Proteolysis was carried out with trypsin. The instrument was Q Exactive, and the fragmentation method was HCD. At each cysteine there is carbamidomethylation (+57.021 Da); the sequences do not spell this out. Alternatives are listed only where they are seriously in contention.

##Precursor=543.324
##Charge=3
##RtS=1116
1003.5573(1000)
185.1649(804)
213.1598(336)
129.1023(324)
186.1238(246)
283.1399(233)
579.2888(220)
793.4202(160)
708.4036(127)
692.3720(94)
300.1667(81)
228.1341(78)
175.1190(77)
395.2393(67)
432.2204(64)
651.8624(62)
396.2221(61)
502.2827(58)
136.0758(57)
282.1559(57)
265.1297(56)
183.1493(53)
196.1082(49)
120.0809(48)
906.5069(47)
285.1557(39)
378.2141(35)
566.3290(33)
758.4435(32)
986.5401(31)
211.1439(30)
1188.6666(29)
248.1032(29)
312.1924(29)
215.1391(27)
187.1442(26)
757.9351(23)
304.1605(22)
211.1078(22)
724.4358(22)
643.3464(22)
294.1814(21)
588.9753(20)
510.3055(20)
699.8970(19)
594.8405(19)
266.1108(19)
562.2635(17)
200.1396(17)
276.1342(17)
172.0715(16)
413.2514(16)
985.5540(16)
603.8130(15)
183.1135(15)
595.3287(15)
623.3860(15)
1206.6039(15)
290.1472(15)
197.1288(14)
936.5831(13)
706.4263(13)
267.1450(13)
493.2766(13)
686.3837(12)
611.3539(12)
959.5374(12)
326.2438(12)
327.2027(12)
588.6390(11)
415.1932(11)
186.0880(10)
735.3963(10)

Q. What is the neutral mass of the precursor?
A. 1626.950 Da, calculated as (m/z − 1.00728) × 3.

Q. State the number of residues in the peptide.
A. 14 residues in total.

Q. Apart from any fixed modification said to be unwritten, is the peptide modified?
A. No modification to report.

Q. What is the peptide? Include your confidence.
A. LVINGKPITIFQER (0.99)

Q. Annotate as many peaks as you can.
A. 120.0809: imm(F); 172.0715: int NG; 175.1190: y(1); 183.1493: int PI-CO; 185.1649: a(2); 186.1238: int GK; 187.1442: int IT-CO; 197.1288: int IT-H2O; 200.1396: int IN-CO; 211.1439: int PI; 213.1598: b(2); 215.1391: int IT; 228.1341: int IN; 276.1342: int FQ; 285.1557: int ING; 290.1472: y(4)(2+); 294.1814: int PIT-H2O; 300.1667: int NGK; 304.1605: y(2); 312.1924: int PIT; 326.2438: b(3); 327.2027: int VIN; 413.2514: int INGK; 415.1932: y(3)-NH3; 432.2204: y(3); 493.2766: y(8)-H2O(2+); 502.2827: y(8)(2+); 562.2635: y(4)-NH3; 566.3290: y(9)(2+); 579.2888: y(4); 594.8405: y(10)(2+); 643.3464: y(11)-NH3(2+); 651.8624: y(11)(2+); 692.3720: y(5); 699.8970: y(12)-NH3(2+); 708.4036: y(12)(2+); 757.9351: y(13)(2+); 758.4435: y(13)(2+) isotope; 793.4202: y(6); 906.5069: y(7); 936.5831: b(9); 985.5540: y(8)-H2O; 1003.5573: y(8); 1188.6666: y(10)